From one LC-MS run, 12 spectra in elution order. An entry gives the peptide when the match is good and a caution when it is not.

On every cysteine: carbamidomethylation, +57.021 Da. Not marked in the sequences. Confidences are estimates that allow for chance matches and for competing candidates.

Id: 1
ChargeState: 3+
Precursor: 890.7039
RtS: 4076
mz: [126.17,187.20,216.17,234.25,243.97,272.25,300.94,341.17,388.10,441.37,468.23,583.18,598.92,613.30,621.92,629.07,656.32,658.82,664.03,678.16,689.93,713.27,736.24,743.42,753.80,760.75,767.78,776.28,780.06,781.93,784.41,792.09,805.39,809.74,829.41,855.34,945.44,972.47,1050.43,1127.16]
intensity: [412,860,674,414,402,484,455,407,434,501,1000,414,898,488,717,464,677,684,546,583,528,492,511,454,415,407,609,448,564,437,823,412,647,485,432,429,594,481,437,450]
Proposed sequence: no confident match

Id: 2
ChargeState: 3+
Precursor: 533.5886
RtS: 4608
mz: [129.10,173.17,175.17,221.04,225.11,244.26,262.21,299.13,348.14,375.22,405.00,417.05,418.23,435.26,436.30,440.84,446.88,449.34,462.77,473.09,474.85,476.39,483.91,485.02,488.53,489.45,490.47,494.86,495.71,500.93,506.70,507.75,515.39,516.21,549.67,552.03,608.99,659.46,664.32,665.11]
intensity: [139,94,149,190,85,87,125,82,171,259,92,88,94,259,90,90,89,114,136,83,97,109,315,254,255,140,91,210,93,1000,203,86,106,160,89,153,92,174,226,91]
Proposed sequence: S[+79.9663]LTNNRDNDLLSR at M+1
Confidence: 90%
Alternative assignments: SLT[+79.9663]NNRDNDLLSR at M+1 [5%]
The peaks do not settle the modification site.
Marked peaks, assuming the first: 175.17 is y1, 262.21 is y2, 375.22 is y3, 488.53 is y4, 417.05 is y7^2+, 494.86 is y8^2+, 552.03 is y9^2+, 608.99 is y10^2+, 659.46 is y11^2+, 449.34 is b8-H3PO4^2+, 500.93 is prec-H3PO4^3+

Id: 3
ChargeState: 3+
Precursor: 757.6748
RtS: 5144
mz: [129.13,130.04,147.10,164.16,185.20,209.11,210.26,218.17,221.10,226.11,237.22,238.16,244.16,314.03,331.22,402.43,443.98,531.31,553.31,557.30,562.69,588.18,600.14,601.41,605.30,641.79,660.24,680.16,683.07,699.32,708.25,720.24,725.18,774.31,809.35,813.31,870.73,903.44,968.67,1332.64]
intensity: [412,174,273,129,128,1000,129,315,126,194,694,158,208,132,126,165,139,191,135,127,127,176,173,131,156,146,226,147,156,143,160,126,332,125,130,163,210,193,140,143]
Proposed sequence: HVT[+79.9663]FDKLDESDENEEALAK at M+1
Confidence: 50%
Alternative assignments: HVTFDKLDES[+79.9663]DENEEALAK at M+1 [45%]
The peaks do not settle the modification site.
Marked peaks, assuming the first: 147.10 is y1, 218.17 is y2, 331.22 is y3, 402.43 is y4, 531.31 is y5, 660.24 is y6, 774.31 is y7, 903.44 is y8, 553.31 is y10^2+, 237.22 is b2, 680.16 is b5, 870.73 is b14^2+, 129.13 is y1-H2O, 968.67 is y17-H3PO4^2+, 209.11 is a2

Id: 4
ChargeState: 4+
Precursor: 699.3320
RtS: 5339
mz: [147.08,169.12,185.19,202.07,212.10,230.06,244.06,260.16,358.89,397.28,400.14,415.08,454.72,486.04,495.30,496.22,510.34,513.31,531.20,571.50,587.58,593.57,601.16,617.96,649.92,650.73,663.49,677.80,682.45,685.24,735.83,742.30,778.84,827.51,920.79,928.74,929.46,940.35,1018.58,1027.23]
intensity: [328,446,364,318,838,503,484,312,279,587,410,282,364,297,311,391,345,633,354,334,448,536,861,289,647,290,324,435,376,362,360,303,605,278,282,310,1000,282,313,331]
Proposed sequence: DNSTIPNPVGENSN[+0.9840]GGGDKGEEDLHLK
Confidence: 85%
Alternative assignments: something unlisted [15%]
Marked peaks: 147.08 is y1, 260.16 is y2, 397.28 is y3, 510.34 is y4, 940.35 is y8, 677.80 is y13^2+, 735.83 is y14^2+, 778.84 is y15^2+, 928.74 is y18^2+, 1027.23 is y20^2+, 685.24 is y20^3+, 230.06 is b2, 531.20 is b5, 742.30 is b7, 663.49 is b13^2+, 212.10 is b2-H2O, 400.14 is b4-H2O, 202.07 is a2

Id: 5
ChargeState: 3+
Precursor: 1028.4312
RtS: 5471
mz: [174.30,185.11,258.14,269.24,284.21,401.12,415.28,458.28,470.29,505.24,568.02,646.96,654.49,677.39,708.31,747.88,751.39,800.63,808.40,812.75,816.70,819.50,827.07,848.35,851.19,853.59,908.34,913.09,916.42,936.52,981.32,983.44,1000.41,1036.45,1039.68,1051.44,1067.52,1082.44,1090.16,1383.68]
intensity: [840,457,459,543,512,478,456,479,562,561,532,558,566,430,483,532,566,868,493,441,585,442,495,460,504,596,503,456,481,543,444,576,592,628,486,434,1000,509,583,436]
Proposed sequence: NS[+79.9663]PGEEGETVHMPEEDDIGNNEVSSTTK at M+1
Confidence: 30%
Alternative assignments: NSPGEEGET[+79.9663]VHMPEEDDIGNNEVSSTTK at M+1 [5%]; NSPGEEGETVHMPEEDDIGNNEVSS[+79.9663]TTK at M+1 [5%]; something unlisted [60%]
The peaks do not settle the modification site.
Marked peaks, assuming the first: 751.39 is y7, 1036.45 is y10, 819.50 is y15^2+, 1051.44 is y19^2+, 981.32 is b9

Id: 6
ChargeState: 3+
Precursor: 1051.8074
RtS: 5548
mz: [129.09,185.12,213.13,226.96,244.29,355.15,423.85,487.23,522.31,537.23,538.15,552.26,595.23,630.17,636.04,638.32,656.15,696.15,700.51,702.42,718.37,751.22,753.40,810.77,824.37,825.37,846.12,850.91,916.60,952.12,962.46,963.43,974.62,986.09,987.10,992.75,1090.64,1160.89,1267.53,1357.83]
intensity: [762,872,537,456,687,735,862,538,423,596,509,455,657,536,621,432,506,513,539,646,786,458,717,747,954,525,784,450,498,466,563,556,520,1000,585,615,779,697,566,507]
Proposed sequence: SRESIT[+79.9663]PNGMDDVS[+79.9663]ISNVEHPRPTEPK at M+1
Confidence: 35%
Alternative assignments: S[+79.9663]RESITPNGMDDVS[+79.9663]ISNVEHPRPTEPK at M+1 [10%]; SRES[+79.9663]ITPNGMDDVS[+79.9663]ISNVEHPRPTEPK at M+1 [10%]; SRESIT[+79.9663]PNGMDDVSIS[+79.9663]NVEHPRPTEPK at M+1 [10%]; something unlisted [35%]
The peaks do not settle the modification site.
Marked peaks, assuming the first: 824.37 is y7, 1090.64 is y9, 696.15 is y12^2+, 129.09 is y1-H2O, 753.40 is b7-H3PO4, 244.29 is y2 or b2

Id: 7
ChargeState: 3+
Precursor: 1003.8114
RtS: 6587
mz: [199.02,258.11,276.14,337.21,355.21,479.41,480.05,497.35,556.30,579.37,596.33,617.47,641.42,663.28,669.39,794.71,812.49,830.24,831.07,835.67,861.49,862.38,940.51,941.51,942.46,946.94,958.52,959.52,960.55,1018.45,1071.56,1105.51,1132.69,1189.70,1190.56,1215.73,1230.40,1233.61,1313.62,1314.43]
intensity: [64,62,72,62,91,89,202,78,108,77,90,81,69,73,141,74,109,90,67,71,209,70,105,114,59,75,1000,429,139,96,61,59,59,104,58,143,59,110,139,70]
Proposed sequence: TRTQS[+79.9663]ISFDNTPSSTSFIPPTNSVSEK at M+1
Confidence: 30%
Alternative assignments: TRT[+79.9663]QSISFDNTPSSTSFIPPTNSVSEK at M+1 [20%]; TRTQSIS[+79.9663]FDNTPSSTSFIPPTNSVSEK at M+1 [20%]; T[+79.9663]RTQSISFDNTPSSTSFIPPTNSVSEK at M+1 [15%]
The peaks do not settle the modification site.
Marked peaks, assuming the first: 276.14 is y2, 663.28 is y6, 861.49 is y8, 958.52 is y9, 480.05 is y9^2+, 1071.56 is y10, 946.94 is y18^2+, 940.51 is y9-H2O, 941.51 is y9-NH3, 556.30 is b5-H3PO4, 669.39 is b6-H3PO4, 1018.45 is b9-H3PO4, 1132.69 is b10-H3PO4, 1233.61 is b11-H3PO4, 1313.62 is b11-H2O, 617.47 is b11-H3PO4^2+, 862.38 is y8 13C, 942.46 is y9-NH3 13C, 959.52 is y9 13C, 1314.43 is b11-H2O 13C

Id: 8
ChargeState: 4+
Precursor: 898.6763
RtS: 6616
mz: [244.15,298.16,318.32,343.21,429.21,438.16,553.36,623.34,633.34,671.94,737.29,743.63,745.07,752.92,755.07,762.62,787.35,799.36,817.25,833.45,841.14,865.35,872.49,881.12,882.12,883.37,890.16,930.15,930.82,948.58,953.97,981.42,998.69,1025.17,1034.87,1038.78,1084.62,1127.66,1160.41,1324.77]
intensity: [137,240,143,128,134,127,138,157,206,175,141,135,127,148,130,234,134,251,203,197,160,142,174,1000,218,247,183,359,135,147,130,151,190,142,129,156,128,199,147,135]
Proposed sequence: ANDQSTAETIELSTATVPAEAS[+79.9663]PVEDEVRQHSK at M+1
Confidence: 35%
Alternative assignments: something unlisted [65%]
Marked peaks: 883.37 is y7, 930.15 is y16^2+, 429.21 is b4, 817.25 is b8, 1160.41 is b11, 737.29 is y6-NH3, 865.35 is y7-H2O, 881.12 is y16-H3PO4^2+ or y15^2+, 981.42 is y8-NH3 or y18-H3PO4^2+

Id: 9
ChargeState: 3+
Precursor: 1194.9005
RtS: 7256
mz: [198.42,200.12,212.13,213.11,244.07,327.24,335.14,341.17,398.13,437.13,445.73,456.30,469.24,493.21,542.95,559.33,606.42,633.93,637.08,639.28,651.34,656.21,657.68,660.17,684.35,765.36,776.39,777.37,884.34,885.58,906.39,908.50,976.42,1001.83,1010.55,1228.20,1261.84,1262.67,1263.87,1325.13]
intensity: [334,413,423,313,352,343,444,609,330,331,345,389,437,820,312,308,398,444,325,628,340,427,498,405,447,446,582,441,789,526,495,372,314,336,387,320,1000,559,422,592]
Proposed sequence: AVGGIVAHAPSWDPNESDLVGGTNEGS[+79.9663]PLDNAQVK at M+1
Confidence: 85%
Alternative assignments: something unlisted [15%]
Marked peaks: 559.33 is y5, 884.34 is y8, 398.13 is b5, 776.39 is b9, 437.13 is b10^2+, 1010.55 is y10-H3PO4, 200.12 is a3

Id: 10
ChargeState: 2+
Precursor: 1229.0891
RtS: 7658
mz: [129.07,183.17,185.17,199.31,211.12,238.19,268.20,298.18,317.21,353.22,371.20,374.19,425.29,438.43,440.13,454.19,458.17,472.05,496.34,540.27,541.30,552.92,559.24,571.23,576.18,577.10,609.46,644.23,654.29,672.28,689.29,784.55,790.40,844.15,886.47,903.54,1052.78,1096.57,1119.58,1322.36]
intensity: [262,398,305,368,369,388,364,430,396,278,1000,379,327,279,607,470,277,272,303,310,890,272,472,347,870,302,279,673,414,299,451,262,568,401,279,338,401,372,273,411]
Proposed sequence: TPSADSLPLSNSS[+79.9663]TDLTISDNIK at M+1
Confidence: 30%
Alternative assignments: TPSADSLPLSNS[+79.9663]STDLTISDNIK at M+1 [30%]; TPSADSLPLS[+79.9663]NSSTDLTISDNIK at M+1 [25%]; something unlisted [15%]
The peaks do not settle the modification site.
Marked peaks, assuming the first: 374.19 is y3, 576.18 is y5, 689.29 is y6, 790.40 is y7, 903.54 is y8, 1119.58 is y10, 199.31 is b2, 472.05 is b5, 559.24 is b6, 672.28 is b7, 129.07 is y1-H2O, 886.47 is y8-NH3, 268.20 is b3-H2O, 454.19 is b5-H2O, 541.30 is b6-H2O, 654.29 is b7-H2O, 644.23 is y11^2+ or a7, 844.15 is y16-H3PO4^2+ or y15^2+, 577.10 is y5 13C

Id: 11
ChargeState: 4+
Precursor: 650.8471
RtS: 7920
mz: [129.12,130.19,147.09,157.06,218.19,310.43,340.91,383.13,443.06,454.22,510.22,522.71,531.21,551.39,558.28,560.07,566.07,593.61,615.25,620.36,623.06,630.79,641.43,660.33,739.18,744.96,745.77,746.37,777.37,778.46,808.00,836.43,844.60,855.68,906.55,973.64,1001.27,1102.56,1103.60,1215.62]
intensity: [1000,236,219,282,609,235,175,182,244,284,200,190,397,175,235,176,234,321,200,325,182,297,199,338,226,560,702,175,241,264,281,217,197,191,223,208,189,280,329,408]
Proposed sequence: GVIPERAPS[+79.9663]PTAKLEEALEEAIAK at M+1
Confidence: 75%
Alternative assignments: GVIPERAPSPT[+79.9663]AKLEEALEEAIAK at M+1 [20%]
The peaks do not settle the modification site.
Marked peaks, assuming the first: 147.09 is y1, 218.19 is y2, 531.21 is y5, 660.33 is y6, 844.60 is y8, 973.64 is y9, 1102.56 is y10, 1215.62 is y11, 777.37 is y21^3+, 157.06 is b2, 129.12 is a2 or y1-H2O, 744.96 is y20^3+ or y21-H3PO4^3+

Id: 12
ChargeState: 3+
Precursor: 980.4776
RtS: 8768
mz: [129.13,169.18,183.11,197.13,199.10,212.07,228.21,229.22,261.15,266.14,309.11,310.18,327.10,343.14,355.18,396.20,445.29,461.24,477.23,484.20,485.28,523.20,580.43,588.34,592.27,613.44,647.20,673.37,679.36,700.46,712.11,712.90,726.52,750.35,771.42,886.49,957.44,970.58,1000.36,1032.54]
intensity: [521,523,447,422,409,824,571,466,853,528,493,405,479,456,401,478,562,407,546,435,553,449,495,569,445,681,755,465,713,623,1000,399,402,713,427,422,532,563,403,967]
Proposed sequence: GESASPPAAAGNGGT[+79.9663]PGGPPASLADALAAALNK at M+1
Confidence: 25%
Alternative assignments: GESAS[+79.9663]PPAAAGNGGTPGGPPASLADALAAALNK at M+1 [20%]; GES[+79.9663]ASPPAAAGNGGTPGGPPASLADALAAALNK at M+1 [10%]; something unlisted [45%]
The peaks do not settle the modification site.
Marked peaks, assuming the first: 261.15 is y2, 445.29 is y4, 700.46 is y7, 771.42 is y8, 886.49 is y9, 957.44 is y10, 129.13 is y1-H2O

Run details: Sampled organism(s): Saccharomyces cerevisiae. Proteins reduced/alkylated (TCEP, iodoacetamide), digested with LysC then trypsin, C18 desalted, phosphopeptides enriched with Ti(IV)-IMAC (flow-through kept for total protein); label-free LC-MS/MS on Orbitrap Fusion Lumos. The proteins had been digested by trypsin. Instrument = Orbitrap Fusion Lumos. Fragment tolerance: 0.5 m/z.